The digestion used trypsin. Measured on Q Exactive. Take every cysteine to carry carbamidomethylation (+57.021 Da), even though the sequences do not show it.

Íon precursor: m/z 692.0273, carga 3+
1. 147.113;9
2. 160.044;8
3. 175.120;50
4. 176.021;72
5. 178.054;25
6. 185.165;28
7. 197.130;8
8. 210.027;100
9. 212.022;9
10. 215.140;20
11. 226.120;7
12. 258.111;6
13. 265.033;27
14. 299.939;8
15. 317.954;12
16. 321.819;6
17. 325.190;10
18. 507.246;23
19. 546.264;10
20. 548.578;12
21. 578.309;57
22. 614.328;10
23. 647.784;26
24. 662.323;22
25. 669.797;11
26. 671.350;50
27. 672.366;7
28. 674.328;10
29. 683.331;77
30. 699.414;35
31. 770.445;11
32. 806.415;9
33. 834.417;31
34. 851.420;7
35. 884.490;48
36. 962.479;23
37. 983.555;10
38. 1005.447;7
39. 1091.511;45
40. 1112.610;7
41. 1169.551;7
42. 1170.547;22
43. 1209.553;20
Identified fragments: 147.113 y1, 699.414 y6, 770.445 y7, 884.490 y8, 983.555 y9, 1112.610 y10, 614.328 b5, 671.350 b6, 834.417 b7, 962.479 b8, 1091.511 b9, 546.264 b9++, 806.415 a7, 325.190 int PQV
Putative peptide: RLDTQGYQEVNAPQVLDK, 99%
PTMs: none
Elemental formula: C89H144N26O31
Share of listed intensity explained: 31%
Bond coverage: 9 of 17
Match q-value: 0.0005